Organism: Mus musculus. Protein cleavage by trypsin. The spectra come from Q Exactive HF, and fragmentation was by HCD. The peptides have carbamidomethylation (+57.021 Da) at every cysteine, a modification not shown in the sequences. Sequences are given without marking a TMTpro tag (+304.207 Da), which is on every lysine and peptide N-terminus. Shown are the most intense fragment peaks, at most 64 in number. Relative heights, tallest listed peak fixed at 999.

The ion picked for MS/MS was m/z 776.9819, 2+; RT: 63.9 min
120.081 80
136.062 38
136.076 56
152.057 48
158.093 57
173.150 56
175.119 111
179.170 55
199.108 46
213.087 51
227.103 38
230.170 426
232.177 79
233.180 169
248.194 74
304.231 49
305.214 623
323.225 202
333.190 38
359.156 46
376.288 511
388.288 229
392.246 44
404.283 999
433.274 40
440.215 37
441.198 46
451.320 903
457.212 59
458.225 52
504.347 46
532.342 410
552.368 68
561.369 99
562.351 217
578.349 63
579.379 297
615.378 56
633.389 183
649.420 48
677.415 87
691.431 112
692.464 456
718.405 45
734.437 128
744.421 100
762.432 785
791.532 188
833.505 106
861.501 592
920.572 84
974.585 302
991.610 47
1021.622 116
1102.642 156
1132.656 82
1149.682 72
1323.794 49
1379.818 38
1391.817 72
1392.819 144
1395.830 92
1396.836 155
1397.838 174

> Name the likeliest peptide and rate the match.
  VQTEVLQK - 0.99

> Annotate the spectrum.
cleaved tag 305.214
internal QTE 359.156
a1 376.288
b1 404.283
y1 451.320
internal QTEV 458.225
a2 504.347
b2 532.342
y2-H2O 561.369
y2-NH3 562.351
y2 579.379
b3-H2O 615.378
b3 633.389
y3 692.464
a4 734.437
b4-H2O 744.421
b4 762.432
y4 791.532
a5 833.505
b5 861.501
y5 920.572
b6 974.585
y6 1021.622
b7 1102.642
y7-NH3 1132.656
y7 1149.682